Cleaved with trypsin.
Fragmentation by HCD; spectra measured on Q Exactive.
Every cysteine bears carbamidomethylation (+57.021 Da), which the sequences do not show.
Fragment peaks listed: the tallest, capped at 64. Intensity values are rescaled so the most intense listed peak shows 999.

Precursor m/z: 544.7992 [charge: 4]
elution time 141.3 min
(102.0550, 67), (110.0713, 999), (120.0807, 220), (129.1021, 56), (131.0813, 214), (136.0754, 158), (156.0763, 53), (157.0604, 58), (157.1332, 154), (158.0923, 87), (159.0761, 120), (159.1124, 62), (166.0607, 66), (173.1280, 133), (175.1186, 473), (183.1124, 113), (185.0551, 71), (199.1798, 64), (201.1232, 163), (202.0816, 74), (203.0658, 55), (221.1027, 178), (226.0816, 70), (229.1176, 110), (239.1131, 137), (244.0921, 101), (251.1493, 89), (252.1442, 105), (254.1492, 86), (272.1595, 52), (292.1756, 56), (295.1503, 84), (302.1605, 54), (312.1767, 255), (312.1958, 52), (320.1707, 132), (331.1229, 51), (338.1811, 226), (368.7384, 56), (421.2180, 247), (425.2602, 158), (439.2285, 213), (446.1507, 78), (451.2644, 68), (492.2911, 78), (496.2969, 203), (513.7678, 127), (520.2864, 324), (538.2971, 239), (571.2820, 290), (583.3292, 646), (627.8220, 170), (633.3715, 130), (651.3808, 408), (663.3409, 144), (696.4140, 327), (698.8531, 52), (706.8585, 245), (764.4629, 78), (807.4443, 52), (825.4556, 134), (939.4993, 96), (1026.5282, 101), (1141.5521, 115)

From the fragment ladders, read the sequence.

A precursor at m/z 544.7992 with charge 4+ means a neutral mass of 2175.168 Da.

y ions, from the C-terminus, starting at water plus a proton (19.018):
y1 175.1186: +156.1008 = R
y2 312.1767: +137.0581 = H
y3 425.2602: +113.0835 = L/I
y4 496.2969: +71.0367 = A
y5 583.3292: +87.0323 = S
y6 696.4140: +113.0848 = L/I
y7 825.4556: +129.0416 = E
y8 939.4993: +114.0437 = N
y9 1026.5282: +87.0289 = S
y10 1141.5521: +115.0239 = D
Gap from the last y ion to MH+: 1034.62 = a stretch of undetermined residues

b ions read from the N-terminal end; the starting point is a proton (1.007):
b2 201.1232: +200.1159 = tentatively L/I + S, or T + V, order unknown
b3 338.1811: +137.0579 = H
b4 439.2285: +101.0474 = T
b5 538.2971: +99.0686 = V
b6 651.3808: +113.0837 = L/I
b7 764.4629: +113.0821 = L/I

b 764.4629 plus y 1141.5521 differs from the neutral mass plus two protons by 271.17 = a stretch of undetermined residues

Partial sequence: [200.1159]HTVLL[271.17]DSNELSALHR. L is written for L/I.

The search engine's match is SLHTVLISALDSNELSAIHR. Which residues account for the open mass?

The gap of 200.1159 is SL, calculated 200.116.
The gap of 271.17 is SAL, calculated 271.153.
Total: 2175.165 Da calculated, 2175.168 Da from the precursor.

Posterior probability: 0.99
Labelled peaks: imm(E) 102.0550 | imm(H) 110.0713 | internal SA-CO 131.0813 | y1-NH3 158.0923 | internal SA 159.0761 | a2 173.1280 | y1 175.1186 | b2-H2O 183.1124 | internal DS-H2O 185.0551 | b2 201.1232 | internal SN 202.0816 | internal DS 203.0658 | internal HT-H2O 221.1027 | internal NE-H2O 226.0816 | internal LD 229.1176 | internal HT 239.1131 | internal NE 244.0921 | internal LH 251.1493 | internal ISA-H2O 254.1492 | internal ISA 272.1595 | y2-NH3 295.1503 | y2 312.1767 | b3-H2O 320.1707 | internal SNE 331.1229 | b3 338.1811 | b4-H2O 421.2180 | y3 425.2602 | b4 439.2285 | internal DSNE 446.1507 | internal LHTV 451.2644 | y4 496.2969 | y9 2+ 513.7678 | b5-H2O 520.2864 | b5 538.2971 | y10 2+ 571.2820 | y5 583.3292 | y11 2+ 627.8220 | b6-H2O 633.3715 | b6 651.3808 | y12 2+ 663.3409 | y6 696.4140 | y13 2+ 706.8585 | b7 764.4629 | y7-H2O 807.4443 | y7 825.4556 | y8 939.4993 | y9 1026.5282 | y10 1141.5521